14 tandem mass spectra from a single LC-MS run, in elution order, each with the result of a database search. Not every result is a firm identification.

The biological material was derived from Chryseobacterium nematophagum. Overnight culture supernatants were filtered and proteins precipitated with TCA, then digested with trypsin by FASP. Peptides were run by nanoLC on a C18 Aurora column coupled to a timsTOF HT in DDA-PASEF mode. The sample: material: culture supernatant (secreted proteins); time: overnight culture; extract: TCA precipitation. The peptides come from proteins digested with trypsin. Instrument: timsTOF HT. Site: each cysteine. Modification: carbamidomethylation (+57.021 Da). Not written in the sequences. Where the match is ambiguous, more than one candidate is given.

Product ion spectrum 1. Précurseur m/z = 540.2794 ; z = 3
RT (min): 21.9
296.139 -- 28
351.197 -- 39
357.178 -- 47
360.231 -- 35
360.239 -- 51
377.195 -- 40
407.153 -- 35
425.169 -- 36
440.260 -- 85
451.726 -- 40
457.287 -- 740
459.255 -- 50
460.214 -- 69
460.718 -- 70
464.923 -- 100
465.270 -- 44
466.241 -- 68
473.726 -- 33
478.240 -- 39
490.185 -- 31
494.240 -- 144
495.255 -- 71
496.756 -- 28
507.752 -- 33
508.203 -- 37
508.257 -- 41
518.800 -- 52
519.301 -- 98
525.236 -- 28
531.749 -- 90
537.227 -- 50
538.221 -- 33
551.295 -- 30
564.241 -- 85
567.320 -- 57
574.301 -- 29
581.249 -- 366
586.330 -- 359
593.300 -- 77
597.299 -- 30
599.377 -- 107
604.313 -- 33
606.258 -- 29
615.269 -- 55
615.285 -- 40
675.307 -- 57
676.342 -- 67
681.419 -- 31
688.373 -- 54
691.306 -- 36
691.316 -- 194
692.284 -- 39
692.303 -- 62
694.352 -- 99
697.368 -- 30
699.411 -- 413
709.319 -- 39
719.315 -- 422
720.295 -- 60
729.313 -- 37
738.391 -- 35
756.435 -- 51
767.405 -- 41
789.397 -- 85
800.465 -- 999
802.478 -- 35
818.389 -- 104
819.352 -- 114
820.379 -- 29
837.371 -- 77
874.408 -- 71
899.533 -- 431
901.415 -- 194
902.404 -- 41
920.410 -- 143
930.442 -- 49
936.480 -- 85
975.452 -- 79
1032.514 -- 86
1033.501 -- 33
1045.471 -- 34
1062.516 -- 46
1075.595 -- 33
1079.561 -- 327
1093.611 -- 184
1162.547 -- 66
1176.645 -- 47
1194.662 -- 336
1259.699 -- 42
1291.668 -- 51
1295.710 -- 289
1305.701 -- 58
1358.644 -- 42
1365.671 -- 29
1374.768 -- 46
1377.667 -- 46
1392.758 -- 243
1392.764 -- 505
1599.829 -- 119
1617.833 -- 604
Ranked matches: {"(pyro)-QDPTTGHVTLEPGKR": "secure"}
Ion assignments: PTTG internal 357.178 | y3 360.239 | b4-18 407.153 | b4 425.169 | y4-17 440.260 | y4 457.287 | b9(2+) 460.718 | y13(3+) 464.923 | PTTGH internal 494.240 | b5-18 508.203 | y9(2+) 518.800 | y5 586.330 | y13-17(2+) 688.373 | a7 692.303 | y6 699.411 | b7 720.295 | y7 800.465 | b8 819.352 | y8 899.533 | b9-18 902.404 | b9 920.410 | b10 1033.501 | y10-18 1075.595 | y10 1093.611 | b11 1162.547 | y11-18 1176.645 | y11 1194.662 | y12 1295.710 | y13-18 1374.768 | y13 1392.758

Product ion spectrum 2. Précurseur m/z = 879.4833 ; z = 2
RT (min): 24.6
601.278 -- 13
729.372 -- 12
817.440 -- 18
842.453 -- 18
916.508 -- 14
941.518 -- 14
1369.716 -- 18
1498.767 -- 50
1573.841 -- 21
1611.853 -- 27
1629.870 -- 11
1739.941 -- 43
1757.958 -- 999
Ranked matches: {"KGHYDKIVSNVQEIK": "secure"}
Ion assignments: b5 601.278 | b6 729.372 | y7 817.440 | b7 842.453 | y8 916.508 | b8 941.518 | b12 1369.716 | b13 1498.767 | b14 1611.853 | y14 1629.870 | p 1757.958

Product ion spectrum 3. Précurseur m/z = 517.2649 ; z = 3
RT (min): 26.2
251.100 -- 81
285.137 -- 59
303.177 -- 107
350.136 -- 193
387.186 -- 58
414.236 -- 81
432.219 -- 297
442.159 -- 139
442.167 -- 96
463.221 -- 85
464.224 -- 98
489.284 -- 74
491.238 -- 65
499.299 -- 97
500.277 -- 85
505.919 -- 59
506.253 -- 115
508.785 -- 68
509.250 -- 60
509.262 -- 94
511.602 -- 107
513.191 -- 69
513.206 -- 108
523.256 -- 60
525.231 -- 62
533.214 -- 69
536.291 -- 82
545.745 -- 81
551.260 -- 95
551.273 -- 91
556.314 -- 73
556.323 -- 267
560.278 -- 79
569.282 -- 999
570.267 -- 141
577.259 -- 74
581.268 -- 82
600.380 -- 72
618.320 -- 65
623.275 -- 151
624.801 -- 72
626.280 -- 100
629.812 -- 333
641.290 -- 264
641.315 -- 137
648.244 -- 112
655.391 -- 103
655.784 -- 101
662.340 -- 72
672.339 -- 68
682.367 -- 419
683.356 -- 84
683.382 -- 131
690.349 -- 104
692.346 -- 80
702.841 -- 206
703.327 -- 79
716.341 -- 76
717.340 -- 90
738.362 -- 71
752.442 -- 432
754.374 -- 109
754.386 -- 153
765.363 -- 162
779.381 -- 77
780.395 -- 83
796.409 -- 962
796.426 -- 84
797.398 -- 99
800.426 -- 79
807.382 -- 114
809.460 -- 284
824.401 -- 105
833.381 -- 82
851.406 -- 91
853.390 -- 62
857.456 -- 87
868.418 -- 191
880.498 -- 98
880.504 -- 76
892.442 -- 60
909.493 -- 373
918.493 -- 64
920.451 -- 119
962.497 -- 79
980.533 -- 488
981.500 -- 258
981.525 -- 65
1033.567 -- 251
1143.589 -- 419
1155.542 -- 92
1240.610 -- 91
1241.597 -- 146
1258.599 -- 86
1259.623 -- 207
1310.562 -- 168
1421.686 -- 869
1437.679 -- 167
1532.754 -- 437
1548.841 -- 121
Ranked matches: {"KYDYALNLHEQR": "secure"}
Ion assignments: y2 303.177 | DYA internal 350.136 | y3 432.219 | YDY internal 442.159 | DYAL internal 463.221 | y4-18 551.273 | y4 569.282 | b4 570.267 | b5-18 623.275 | y10(2+) 629.812 | b5 641.290 | y5 682.367 | y11-17(2+) 702.841 | b6 754.374 | y6-17 779.381 | y6 796.409 | b7-17 851.406 | b7 868.418 | y7 909.493 | y8 980.533 | b8 981.500 | y9 1143.589 | y10-18 1240.610 | y10-17 1241.597 | y10 1258.599 | y11 1421.686

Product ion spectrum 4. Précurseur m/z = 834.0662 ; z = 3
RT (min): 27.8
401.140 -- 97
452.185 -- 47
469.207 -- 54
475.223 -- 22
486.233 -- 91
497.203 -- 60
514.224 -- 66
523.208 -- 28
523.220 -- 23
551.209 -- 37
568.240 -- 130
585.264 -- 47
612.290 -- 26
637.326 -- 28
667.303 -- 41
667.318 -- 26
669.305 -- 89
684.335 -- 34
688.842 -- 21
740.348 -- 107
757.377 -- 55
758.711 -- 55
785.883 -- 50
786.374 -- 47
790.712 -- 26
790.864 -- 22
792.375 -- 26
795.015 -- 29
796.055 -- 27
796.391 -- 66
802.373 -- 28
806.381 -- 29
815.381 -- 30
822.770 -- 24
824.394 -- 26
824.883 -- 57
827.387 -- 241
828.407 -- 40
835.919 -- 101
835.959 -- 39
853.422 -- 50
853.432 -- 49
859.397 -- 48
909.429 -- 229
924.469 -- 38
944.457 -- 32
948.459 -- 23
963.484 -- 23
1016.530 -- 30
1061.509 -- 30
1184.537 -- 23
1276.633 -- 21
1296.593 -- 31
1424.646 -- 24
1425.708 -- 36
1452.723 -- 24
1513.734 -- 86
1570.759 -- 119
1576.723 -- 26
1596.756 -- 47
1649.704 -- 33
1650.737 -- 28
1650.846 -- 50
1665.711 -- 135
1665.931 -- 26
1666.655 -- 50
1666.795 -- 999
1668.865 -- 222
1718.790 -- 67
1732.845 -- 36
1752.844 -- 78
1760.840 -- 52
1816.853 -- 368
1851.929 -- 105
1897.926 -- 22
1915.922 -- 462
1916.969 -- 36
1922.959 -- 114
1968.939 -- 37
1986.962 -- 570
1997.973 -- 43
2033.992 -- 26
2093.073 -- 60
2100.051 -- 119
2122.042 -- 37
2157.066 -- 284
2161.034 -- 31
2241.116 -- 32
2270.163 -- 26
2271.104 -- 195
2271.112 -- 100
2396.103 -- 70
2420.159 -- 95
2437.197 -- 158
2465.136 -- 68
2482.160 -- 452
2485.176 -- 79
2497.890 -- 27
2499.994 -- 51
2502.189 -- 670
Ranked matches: {"NDNGLAVVM(ox)GHEVSHALAGHGNER": "secure"}
Ion assignments: b4 401.140 | y4 475.223 | a5 486.233 | b5-17 497.203 | b5 514.224 | b6-17 568.240 | b6 585.264 | y5 612.290 | b7-17 667.303 | y6 669.305 | b7 684.335 | y13(2+) 688.842 | y7 740.348 | y14(2+) 757.377 | y15(2+) 785.883 | y23(3+) 796.055 | y23(3+) isotope 796.391 | b16-18(2+) 815.381 | b16(2+) 824.394 | y8 853.432 | y16(2+) 859.397 | y9 924.469 | y14 1513.734 | y15 1570.759 | b15 1576.723 | a17 1732.845 | b17 1760.840 | y17 1816.853 | y18-64 1851.929 | y18-18 1897.926 | y18 1915.922 | y19-64 1922.959 | y19-18 1968.939 | y19 1986.962 | y21-64 2093.073 | y20 2100.051 | y21 2157.066 | y22 2271.104

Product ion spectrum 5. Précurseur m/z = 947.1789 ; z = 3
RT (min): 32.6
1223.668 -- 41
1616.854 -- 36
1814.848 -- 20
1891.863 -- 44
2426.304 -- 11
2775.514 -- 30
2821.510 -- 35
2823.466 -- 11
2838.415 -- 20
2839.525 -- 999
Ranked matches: {"KEEVVM(ox)KLDVTNLTPGVHAVHIHEK": "uncertain"}
Ion assignments: y11 1223.668 | b14 1616.854 | p 2839.525

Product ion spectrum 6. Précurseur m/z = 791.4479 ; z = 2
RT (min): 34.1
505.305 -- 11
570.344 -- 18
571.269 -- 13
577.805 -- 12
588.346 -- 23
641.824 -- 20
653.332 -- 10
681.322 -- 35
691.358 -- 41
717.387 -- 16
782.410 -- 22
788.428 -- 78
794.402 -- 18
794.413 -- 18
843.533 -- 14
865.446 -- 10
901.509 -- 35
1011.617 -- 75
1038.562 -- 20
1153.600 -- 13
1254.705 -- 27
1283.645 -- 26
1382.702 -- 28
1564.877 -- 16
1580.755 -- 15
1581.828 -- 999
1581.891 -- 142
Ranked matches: {"DIVDGAPAPIKTGISK": "probable"}
Ion assignments: y5 505.305 | y12(2+) 570.344 | b6 571.269 | y8 843.533 | y10 1011.617 | y13 1254.705 | p 1581.891

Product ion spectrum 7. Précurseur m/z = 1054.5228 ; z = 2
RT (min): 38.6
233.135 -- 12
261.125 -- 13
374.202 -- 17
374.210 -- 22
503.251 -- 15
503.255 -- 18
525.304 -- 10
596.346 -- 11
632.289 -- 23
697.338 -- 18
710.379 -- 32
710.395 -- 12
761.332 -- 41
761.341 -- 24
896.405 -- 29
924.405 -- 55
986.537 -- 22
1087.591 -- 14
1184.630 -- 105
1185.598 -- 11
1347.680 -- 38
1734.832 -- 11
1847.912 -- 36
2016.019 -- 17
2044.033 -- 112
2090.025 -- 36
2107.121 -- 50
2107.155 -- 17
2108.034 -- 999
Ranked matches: {"M(ox)LLEEEYPTYLNASYKK": "secure"}
Ion assignments: a2 233.135 | b2 261.125 | b3 374.210 | b4 503.255 | y4 525.304 | y5 596.346 | b5 632.289 | b6-64 697.338 | y6 710.379 | b6 761.341 | a7 896.405 | b7 924.405 | y8 986.537 | y9 1087.591 | y10 1184.630 | y11 1347.680 | y14 1734.832 | y15 1847.912 | p 2108.034

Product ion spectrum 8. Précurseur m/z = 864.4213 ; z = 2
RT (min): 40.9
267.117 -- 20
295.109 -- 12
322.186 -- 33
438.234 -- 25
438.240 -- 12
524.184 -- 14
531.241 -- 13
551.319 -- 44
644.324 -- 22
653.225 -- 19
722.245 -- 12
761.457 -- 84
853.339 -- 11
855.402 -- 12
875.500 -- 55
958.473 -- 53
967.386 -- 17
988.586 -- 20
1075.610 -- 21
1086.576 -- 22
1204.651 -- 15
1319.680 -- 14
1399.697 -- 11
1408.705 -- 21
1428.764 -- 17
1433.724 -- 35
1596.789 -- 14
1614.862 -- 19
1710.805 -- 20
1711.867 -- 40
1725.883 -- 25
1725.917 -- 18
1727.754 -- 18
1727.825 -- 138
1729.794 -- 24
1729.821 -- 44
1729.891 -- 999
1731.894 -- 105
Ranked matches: {"MYNDESLNPILYQK": "secure"}
Ion assignments: a2 267.117 | b2 295.109 | y3 438.234 | b4 524.184 | y4 551.319 | b5 653.225 | b6-18 722.245 | y6 761.457 | b7 853.339 | p-18(2+) 855.402 | y7 875.500 | b8 967.386 | y8 988.586 | y9 1075.610 | y10 1204.651 | y11 1319.680 | y12 1433.724 | y13 1596.789 | p 1727.825

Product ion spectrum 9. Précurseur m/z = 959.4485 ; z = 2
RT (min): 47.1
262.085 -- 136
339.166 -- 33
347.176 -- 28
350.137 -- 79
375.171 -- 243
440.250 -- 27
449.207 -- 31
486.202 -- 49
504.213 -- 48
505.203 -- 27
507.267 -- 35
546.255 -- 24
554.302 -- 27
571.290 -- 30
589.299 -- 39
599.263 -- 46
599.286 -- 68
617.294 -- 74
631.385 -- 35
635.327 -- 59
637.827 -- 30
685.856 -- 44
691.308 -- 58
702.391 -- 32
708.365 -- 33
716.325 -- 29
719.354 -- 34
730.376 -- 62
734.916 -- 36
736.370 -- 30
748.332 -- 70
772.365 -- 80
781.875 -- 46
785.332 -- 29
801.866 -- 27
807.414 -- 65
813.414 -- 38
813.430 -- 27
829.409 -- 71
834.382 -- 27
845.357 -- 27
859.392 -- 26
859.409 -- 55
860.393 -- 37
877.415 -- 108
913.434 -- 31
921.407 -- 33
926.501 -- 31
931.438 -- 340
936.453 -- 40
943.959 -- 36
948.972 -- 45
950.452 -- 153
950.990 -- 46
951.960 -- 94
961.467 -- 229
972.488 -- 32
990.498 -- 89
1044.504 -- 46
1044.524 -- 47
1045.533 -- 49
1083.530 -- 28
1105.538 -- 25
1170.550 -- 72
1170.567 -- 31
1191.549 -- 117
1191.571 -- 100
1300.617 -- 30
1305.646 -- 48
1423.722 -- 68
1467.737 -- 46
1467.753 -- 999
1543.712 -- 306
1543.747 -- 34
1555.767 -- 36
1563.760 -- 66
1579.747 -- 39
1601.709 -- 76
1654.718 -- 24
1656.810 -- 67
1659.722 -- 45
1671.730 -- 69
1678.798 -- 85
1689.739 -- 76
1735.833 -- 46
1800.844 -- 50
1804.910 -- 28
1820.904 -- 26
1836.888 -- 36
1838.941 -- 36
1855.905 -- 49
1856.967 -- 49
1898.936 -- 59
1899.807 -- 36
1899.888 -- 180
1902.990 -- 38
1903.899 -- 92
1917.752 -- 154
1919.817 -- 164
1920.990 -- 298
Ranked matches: {"NM(ox)IPFESFEATQFNAR": "secure"}
Ion assignments: b2 262.085 | a3 347.176 | b3 375.171 | y4 507.267 | y5 635.327 | y6-17 719.354 | y6 736.370 | b6 748.332 | y13(2+) 772.365 | y7 807.414 | y8 936.453 | p-18(2+) 950.452 | y9 1083.530 | y10 1170.550 | y13 1543.712 | b14-18 1654.718 | y14 1656.810

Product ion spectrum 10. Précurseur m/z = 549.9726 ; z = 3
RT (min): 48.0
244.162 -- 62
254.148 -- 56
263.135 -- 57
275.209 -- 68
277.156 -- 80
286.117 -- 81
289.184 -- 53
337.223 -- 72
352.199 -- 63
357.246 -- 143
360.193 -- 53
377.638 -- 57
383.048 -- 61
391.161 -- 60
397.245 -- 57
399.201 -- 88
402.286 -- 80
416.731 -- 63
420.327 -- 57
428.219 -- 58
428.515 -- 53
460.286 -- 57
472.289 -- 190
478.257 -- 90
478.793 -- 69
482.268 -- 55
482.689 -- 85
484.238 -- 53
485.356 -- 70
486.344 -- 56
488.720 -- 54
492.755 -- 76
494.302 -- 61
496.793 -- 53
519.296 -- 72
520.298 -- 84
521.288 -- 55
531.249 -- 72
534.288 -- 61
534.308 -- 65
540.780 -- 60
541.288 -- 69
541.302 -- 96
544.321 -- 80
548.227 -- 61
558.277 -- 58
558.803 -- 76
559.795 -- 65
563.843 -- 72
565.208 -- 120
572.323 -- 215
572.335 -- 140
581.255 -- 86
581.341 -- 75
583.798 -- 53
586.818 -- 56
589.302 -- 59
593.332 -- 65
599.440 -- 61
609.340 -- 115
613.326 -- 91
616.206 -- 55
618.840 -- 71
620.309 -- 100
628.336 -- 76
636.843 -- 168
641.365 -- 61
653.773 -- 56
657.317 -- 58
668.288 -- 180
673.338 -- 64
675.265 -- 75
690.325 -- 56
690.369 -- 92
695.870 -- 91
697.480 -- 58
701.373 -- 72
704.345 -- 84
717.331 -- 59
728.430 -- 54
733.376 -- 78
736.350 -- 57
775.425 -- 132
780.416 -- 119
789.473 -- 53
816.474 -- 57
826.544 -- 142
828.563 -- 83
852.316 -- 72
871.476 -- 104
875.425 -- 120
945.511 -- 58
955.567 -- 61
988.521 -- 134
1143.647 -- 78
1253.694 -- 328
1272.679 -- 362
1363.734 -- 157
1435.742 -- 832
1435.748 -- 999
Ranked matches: {"VLYEGMEEVLKLPK": "secure"}
Ion assignments: y2 244.162 | y3 357.246 | y10(2+) 572.323 | y11-17(2+) 628.336 | y11(2+) 636.843 | y6 697.480 | y7 826.544 | y8 955.567 | y10 1143.647 | y11 1272.679 | y12 1435.748

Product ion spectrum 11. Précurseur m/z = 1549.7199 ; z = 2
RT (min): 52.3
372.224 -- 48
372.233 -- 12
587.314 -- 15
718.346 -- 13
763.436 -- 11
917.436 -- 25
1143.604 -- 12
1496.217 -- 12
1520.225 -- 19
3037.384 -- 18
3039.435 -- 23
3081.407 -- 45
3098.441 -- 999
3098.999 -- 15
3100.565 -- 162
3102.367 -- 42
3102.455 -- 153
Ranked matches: {"INDDFLFECTNSQGNSILLDNTSQPGAK": "uncertain"}
Ion assignments: y4 372.224 | y6 587.314 | b6 718.346 | y9 917.436 | y11 1143.604 | p 3098.441

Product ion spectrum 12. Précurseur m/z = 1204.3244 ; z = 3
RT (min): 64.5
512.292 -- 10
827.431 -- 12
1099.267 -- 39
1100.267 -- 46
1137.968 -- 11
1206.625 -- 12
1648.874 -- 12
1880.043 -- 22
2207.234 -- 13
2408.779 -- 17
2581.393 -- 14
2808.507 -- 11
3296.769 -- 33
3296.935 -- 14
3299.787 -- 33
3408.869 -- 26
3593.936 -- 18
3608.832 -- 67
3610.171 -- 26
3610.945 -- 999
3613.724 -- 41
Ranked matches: {"AMIPVYQNITTTAIVDPDQIKENLISQLTGPVK": "uncertain"}
Ion assignments: b5 512.292 | y30(3+) 1099.267 | y17 1880.043 | y20 2207.234 | y24 2581.393 | y26 2808.507 | y31 3408.869 | p 3610.945

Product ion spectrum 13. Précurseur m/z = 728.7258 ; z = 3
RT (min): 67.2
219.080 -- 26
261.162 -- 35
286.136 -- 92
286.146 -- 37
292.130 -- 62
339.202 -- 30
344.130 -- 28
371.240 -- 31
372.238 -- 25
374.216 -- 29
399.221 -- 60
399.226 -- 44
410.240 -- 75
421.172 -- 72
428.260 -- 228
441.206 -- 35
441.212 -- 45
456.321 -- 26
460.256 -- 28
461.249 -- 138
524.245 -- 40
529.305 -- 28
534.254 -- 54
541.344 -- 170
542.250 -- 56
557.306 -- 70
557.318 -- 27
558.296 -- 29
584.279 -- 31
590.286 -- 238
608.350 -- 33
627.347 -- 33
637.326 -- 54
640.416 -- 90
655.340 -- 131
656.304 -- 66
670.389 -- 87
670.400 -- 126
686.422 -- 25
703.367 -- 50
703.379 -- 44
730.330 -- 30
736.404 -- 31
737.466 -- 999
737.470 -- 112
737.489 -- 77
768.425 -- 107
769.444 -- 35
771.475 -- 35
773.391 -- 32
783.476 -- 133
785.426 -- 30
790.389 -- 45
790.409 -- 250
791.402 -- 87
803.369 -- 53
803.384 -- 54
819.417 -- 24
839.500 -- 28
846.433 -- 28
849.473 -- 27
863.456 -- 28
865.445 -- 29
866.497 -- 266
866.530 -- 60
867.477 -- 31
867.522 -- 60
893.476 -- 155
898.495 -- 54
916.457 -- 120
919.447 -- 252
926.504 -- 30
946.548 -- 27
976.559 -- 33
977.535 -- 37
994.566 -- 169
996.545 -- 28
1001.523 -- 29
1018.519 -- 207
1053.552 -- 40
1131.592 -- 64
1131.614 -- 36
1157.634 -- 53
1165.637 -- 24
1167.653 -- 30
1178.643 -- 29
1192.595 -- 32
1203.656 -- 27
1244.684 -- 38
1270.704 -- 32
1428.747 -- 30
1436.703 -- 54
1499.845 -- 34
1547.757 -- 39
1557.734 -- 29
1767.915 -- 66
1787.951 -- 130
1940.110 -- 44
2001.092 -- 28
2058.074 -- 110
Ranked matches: {"DGLIPSGGAATLIVESLESAQR": "secure"}
Ion assignments: b3 286.136 | y2-17 286.146 | y3 374.216 | b4 399.226 | PSGGAA internal 441.212 | y4 461.249 | y10-18(2+) 557.306 | y5 590.286 | y6 703.379 | y7-17 773.391 | y7 790.409 | y18(2+) 893.476 | y8 919.447 | y9 1018.519 | b12 1053.552 | y10 1131.592 | y11 1244.684 | y18-18 1767.915

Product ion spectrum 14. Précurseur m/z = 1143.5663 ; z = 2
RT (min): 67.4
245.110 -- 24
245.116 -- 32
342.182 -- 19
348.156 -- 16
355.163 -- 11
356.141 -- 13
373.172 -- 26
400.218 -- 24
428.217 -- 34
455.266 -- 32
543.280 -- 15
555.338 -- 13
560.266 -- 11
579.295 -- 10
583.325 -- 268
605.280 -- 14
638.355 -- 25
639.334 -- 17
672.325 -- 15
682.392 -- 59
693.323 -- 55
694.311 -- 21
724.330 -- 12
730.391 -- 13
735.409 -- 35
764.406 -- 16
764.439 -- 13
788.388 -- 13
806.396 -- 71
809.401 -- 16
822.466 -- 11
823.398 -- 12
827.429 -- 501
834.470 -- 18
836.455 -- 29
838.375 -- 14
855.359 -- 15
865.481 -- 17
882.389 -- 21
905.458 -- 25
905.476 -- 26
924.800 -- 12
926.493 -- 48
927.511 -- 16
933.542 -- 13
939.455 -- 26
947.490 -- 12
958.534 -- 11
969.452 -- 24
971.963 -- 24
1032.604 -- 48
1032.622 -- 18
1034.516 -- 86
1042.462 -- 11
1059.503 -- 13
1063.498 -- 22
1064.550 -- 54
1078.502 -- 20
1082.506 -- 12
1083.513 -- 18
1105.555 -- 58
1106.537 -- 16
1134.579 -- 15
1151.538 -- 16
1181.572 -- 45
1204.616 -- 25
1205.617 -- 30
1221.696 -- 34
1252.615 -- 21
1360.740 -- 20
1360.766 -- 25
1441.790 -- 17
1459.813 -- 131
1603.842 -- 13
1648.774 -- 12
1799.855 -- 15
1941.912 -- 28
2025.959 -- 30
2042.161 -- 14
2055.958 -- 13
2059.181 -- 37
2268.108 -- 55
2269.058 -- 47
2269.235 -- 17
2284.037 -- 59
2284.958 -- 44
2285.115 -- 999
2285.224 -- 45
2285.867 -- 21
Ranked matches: {"LFFTEDESLVAEVIDNTTSR": "probable"}
Ion assignments: y6 693.323 | y7-18 788.388 | y7 806.396 | b7 882.389 | y8 905.476 | y9 1034.516 | y19-17(2+) 1078.502 | b9 1082.506 | y10 1105.555 | b10 1181.572 | y11 1204.616 | y11 isotope 1205.617 | b11 1252.615 | y18 2025.959